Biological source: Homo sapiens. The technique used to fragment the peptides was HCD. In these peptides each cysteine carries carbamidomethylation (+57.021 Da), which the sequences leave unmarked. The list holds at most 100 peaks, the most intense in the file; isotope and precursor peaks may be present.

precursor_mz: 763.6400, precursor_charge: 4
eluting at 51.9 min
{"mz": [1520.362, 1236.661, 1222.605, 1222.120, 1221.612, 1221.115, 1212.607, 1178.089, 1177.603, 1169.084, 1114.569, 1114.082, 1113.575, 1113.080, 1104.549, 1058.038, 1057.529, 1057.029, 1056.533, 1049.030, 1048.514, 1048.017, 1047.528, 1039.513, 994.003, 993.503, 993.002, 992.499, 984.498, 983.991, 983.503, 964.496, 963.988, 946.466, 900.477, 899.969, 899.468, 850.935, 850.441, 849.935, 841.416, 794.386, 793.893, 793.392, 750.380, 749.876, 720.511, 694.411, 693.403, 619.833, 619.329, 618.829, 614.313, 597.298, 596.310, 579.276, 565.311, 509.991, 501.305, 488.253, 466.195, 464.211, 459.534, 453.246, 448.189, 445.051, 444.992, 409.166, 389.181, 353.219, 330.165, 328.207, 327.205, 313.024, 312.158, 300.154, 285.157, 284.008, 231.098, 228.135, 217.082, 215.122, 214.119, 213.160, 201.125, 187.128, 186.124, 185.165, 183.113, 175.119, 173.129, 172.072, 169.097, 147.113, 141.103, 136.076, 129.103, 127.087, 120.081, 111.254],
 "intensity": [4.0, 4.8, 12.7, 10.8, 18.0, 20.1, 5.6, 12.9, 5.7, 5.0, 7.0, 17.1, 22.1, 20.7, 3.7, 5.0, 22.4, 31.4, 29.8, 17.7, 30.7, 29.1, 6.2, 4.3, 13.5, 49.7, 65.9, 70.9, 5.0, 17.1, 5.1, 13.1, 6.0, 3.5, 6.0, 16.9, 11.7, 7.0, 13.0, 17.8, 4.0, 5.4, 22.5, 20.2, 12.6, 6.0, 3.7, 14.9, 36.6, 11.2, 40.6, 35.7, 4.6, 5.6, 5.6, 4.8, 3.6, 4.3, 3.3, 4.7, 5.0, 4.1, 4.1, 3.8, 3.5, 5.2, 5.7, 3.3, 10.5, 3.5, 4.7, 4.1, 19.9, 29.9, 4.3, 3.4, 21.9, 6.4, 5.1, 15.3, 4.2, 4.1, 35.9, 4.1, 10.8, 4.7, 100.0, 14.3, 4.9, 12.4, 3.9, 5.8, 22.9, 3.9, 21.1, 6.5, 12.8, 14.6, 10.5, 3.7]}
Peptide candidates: {"NVLGNLSEIQGEVLSFDGNRTDKNYIR": "strong"}
Modifications: none; Calculated monoisotopic mass: 3050.5421 Da; Backbone bonds with an ion: 16 of 26; From protein: BAG family molecular chaperone regulator 5 (BAG5, Q9UL15); Protein positions: 371-397; Organism: Homo sapiens; Neutral mass: 3050.531 Da; Stretches of unproven order: N1-V2, G4-L6, F16-D17, G18-D22, N24-I26
Annotation: a2+ at 186.124; y17++ at 992.499; y17++ M+1 at 993.002; y17++ M+2 at 993.503; y10++ M+1 at 619.329; y5+ at 693.403; b2+ at 214.119; y10++ at 618.829; y18++ M+1 at 1057.029; y18-NH3++ M+1 at 1048.514; y18++ at 1056.533; y18-NH3++ at 1048.017; y13++ M+1 at 793.893; y18++ M+2 at 1057.529; y19++ M+1 at 1113.575; internal LGN at 285.157; y19++ at 1113.080; y13++ at 793.392; y21++ at 1221.115; b3+ at 327.205; y21++ M+1 at 1221.612; y14++ at 849.935; y17-NH3++ at 983.991; y19++ M+2 at 1114.082; y15++ M+1 at 899.969; internal NL at 228.135; y5+ M+1 at 694.411; internal VL-CO at 185.165; y17++ M+3 at 994.003; y16++ M+1 at 964.496; y14++ M+1 at 850.441; y1+ at 175.119; y15++ at 899.468; y10++ M+2 at 619.833; y21++ M+2 at 1222.120; internal LS at 201.125; immonium F at 120.081; immonium Y at 136.076; y18-H2O++ at 1047.528; y15++ M+2 at 900.477; y12++ at 749.876; y16++ at 963.988; internal GN at 172.072; y20++ at 1177.603; y21-NH3++ at 1212.607; y17-H2O++ at 983.503; y18++ M+3 at 1058.038; y17-NH3++ M+1 at 984.498; y20-NH3++ at 1169.084; internal LS-H2O at 183.113; y10+ at 1236.661; a2+ M+1 at 187.128; internal LSE at 330.165; internal LSE-H2O at 312.158; internal SE at 217.082; internal VL at 213.160; b3+ M+1 at 328.207; b2+ M+1 at 215.122; y14-NH3++ at 841.416; internal LS-CO at 173.129; y19-NH3++ at 1104.549; y4+ at 565.311